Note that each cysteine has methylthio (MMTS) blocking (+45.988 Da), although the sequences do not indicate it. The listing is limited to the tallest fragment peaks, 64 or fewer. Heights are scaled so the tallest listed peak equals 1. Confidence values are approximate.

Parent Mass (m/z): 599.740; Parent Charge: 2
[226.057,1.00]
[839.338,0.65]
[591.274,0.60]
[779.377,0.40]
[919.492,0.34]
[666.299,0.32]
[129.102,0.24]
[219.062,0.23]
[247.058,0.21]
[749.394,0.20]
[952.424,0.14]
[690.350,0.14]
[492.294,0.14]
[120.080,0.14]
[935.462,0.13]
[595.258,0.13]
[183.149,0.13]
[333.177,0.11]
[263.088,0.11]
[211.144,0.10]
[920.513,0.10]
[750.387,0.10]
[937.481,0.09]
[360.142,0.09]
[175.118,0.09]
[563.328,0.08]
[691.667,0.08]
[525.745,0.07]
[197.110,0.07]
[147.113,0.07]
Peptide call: CPICVPCGLR
Chance of being right: 99%
Mods: only the fixed ones | Chemical formula: C47H83N13O11S6 | Calculated monoisotopic mass: 1197.4659 Da | Intensity explained: 34% | Bond coverage: 5 of 9 | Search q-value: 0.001 | Protein: Exportin-5 (XPO5, Q9HAV4) | Protein's organism: Homo sapiens
Identified fragments: 839.338 y7+; 591.274 y5+; 219.062 a2+; 247.058 b2+; 952.424 y8+; 690.350 y6+; 360.142 b3+; 175.118 y1+

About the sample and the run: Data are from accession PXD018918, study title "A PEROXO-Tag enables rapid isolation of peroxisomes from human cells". The analysed material came from Homo sapiens. Sample details: strain: HEK293T; material: whole-cell lysate; extract: none (whole-cell digest); pool: Control-PEROXO and HA-PEROXO cells combined, high pH fractionated. Proteins were digested with trypsin. Instrument | Q Exactive HF-X.